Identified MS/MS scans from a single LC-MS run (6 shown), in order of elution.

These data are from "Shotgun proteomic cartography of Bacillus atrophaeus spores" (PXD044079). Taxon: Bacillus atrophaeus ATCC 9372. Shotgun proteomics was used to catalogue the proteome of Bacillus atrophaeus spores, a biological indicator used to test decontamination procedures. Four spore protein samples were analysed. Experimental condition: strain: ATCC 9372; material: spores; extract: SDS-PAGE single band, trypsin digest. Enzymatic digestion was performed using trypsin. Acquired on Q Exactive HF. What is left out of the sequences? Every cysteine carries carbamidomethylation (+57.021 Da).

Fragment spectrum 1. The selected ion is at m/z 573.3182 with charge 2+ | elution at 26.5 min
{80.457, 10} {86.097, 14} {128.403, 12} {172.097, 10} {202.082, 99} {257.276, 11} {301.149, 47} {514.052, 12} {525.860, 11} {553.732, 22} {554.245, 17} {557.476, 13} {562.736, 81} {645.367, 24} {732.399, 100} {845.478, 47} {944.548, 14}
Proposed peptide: SNVLSGGEKVR
Estimated confidence: strong, 90%
Modified residues: none
Calculated monoisotopic mass: 1144.6200 Da
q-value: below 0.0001
Source protein: ABC efflux transporter ATP-binding protein (BATR1942_04980, A0ABN3Z7D6)
Peaks accounted for: 86.097 = imm. L/I, 202.082 = b2, 301.149 = b3, 645.367 = y6, 732.399 = y7, 845.478 = y8, 944.548 = y9

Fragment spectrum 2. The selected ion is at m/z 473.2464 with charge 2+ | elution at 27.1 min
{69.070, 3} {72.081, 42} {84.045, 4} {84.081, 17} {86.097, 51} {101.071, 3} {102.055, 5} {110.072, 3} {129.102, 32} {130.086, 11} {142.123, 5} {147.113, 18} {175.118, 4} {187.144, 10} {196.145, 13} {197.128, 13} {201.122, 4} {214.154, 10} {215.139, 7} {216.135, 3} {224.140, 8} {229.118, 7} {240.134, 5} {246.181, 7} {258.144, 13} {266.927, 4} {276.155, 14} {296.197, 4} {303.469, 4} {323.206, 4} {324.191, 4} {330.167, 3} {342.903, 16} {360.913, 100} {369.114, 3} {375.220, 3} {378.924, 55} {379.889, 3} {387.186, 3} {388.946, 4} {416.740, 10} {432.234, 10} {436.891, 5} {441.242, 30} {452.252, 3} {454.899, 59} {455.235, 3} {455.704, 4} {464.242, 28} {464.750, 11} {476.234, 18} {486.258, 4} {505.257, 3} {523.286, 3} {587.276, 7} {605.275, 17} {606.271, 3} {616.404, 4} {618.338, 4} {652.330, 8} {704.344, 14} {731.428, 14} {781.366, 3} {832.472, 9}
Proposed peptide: QLVEAEEK
Estimated confidence: very strong, 99%
Modified residues: none
Calculated monoisotopic mass: 944.4815 Da
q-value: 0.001
Source protein: Adenylosuccinate lyase (BATR1942_00745, A0ABM5LTJ1)
Peaks accounted for: 72.081 = imm. V, 84.045 = imm. E-H2O, 84.081 = imm. K-NH3, 86.097 = imm. L/I, 101.071 = a1, 102.055 = imm. E, 129.102 = y1-H2O, 130.086 = y1-NH3, 147.113 = y1, 214.154 = a2, 224.140 = b2-H2O, 258.144 = y2-H2O, 276.155 = y2, 323.206 = b3-H2O, 324.191 = b3-NH3, 387.186 = y3-H2O, 452.252 = b4-H2O, 464.242 = precursor-H2O++, 476.234 = y4, 523.286 = b5-H2O, 605.275 = y5, 652.330 = b6-H2O, 704.344 = y6, 781.366 = b7-H2O
Probable second peptide in the scan: ITDLKEVK/2 at m/z 473.28, with 215.139 = b2, 246.181 = y2, 330.167 = b3, 375.220 = y3, 616.404 = y5, 731.428 = y6, 832.472 = y7

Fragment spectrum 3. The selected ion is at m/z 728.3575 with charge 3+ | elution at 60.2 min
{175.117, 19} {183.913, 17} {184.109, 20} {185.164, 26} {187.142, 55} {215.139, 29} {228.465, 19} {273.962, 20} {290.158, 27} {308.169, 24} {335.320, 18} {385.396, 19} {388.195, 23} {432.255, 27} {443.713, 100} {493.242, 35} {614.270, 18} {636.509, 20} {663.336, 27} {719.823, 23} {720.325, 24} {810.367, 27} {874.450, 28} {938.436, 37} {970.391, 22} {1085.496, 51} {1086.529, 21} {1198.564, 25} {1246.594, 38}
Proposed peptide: GIHPESHQVIFQDVNSGYR
Estimated confidence: strong, 90%
Modified residues: none
Calculated monoisotopic mass: 2182.0556 Da
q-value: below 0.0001
Source protein: Large ribosomal subunit protein bL31B (rpmE2, A0ABM5M075)
Peaks accounted for: 175.117 = y1, 290.158 = b3-H2O, 308.169 = b3, 443.713 = b8++, 493.242 = b9++, 810.367 = y7, 938.436 = y8, 1085.496 = y9, 1198.564 = y10

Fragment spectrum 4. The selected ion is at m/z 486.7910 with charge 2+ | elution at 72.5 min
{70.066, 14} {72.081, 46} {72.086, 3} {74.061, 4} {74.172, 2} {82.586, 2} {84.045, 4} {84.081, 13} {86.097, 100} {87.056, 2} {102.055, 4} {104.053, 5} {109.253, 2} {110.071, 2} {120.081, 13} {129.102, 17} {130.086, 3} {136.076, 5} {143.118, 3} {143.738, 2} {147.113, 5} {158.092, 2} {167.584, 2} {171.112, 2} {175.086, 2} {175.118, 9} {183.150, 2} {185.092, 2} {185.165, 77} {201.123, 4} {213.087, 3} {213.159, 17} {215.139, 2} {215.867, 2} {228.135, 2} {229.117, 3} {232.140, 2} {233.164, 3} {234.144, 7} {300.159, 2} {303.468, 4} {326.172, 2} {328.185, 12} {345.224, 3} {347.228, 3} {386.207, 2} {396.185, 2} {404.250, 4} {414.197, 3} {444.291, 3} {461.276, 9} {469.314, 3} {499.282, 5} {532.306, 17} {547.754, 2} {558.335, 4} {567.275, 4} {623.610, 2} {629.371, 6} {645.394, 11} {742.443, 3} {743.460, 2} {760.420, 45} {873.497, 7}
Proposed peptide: VIDLAGGLSK
Estimated confidence: very strong, 99%
Modified residues: none
Calculated monoisotopic mass: 971.5651 Da
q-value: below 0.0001
Source protein: Probable tRNA sulfurtransferase (thiI, A0ABM5M066)
Peaks accounted for: 72.081 = imm. V, 84.081 = imm. K-NH3, 86.097 = imm. L/I, 129.102 = y1-H2O, 130.086 = y1-NH3, 143.118 = int. GL-CO, 147.113 = y1, 171.112 = int. GL, 185.165 = a2, 201.123 = int. LS, 213.159 = b2, 228.135 = int. GGL, 229.117 = int. ID, 234.144 = y2, 328.185 = b3, 347.228 = y3, 404.250 = y4, 461.276 = y5, 532.306 = y6, 645.394 = y7, 760.420 = y8, 873.497 = y9

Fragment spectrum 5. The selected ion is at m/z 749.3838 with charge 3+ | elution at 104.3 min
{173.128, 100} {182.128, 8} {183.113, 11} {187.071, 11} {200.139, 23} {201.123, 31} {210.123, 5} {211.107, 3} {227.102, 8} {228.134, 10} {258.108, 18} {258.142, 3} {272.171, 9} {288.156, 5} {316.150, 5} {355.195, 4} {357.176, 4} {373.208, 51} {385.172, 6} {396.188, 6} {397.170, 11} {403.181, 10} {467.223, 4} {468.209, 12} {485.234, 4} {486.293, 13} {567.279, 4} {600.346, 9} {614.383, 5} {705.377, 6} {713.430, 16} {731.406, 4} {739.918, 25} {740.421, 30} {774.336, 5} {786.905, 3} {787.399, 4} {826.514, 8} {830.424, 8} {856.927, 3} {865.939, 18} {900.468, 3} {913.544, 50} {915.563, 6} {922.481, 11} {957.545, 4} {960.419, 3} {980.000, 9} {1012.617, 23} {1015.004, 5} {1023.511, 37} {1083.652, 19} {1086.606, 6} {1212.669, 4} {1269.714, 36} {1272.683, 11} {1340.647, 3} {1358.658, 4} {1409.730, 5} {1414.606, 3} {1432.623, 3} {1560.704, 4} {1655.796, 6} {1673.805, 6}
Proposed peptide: SLSDIASYHWEETLKLPEK
Estimated confidence: very strong, 99%
Modified residues: none
Calculated monoisotopic mass: 2245.1267 Da
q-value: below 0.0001
Source protein: Membrane serine protease Do (BATR1942_18270, A0ABN3ZEK9)
Peaks accounted for: 173.128 = a2, 183.113 = b2-H2O, 201.123 = b2, 227.102 = int. PE, 258.142 = y2-H2O, 288.156 = b3, 316.150 = int. LSD, 355.195 = y3-H2O, 373.208 = y3, 385.172 = b4-H2O, 403.181 = b4, 486.293 = y4, 614.383 = y5, 705.377 = y11++, 786.905 = y12++, 787.399 = y12++ M+1, 830.424 = y13++, 856.927 = y14-H2O++, 865.939 = y14++, 922.481 = y15++, 957.545 = y8, 980.000 = y16++, 1015.004 = y17-NH3++, 1023.511 = y17++, 1086.606 = y9, 1272.683 = y10, 1409.730 = y11
Probable second peptide in the scan: QVGEAVSILNLTPR/2 at m/z 748.93, with 228.134 = b2, 272.171 = y2, 485.234 = b5, 600.346 = y5, 713.430 = y6, 826.514 = y7, 913.544 = y8, 1012.617 = y9, 1083.652 = y10, 1269.714 = y12

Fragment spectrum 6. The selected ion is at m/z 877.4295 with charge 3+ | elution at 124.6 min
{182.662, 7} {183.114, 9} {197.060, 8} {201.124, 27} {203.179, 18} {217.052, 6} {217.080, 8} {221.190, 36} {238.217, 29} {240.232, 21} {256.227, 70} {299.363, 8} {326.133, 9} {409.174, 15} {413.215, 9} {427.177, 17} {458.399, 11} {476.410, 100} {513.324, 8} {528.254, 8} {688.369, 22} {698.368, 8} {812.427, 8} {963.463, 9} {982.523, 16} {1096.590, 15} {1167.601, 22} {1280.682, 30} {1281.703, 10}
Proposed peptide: EVDTFIDDMANVLANGLNTALHEK
Estimated confidence: strong, 90%
Modified residues: none
Calculated monoisotopic mass: 2629.2694 Da
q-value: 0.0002
Source protein: Germination protease (gpr, A0ABM5LZ34)
Peaks accounted for: 201.124 = a2, 326.133 = b3-H2O, 413.215 = y3, 427.177 = b4-H2O, 698.368 = y6, 812.427 = y7, 963.463 = y18++, 982.523 = y9, 1167.601 = y11, 1280.682 = y12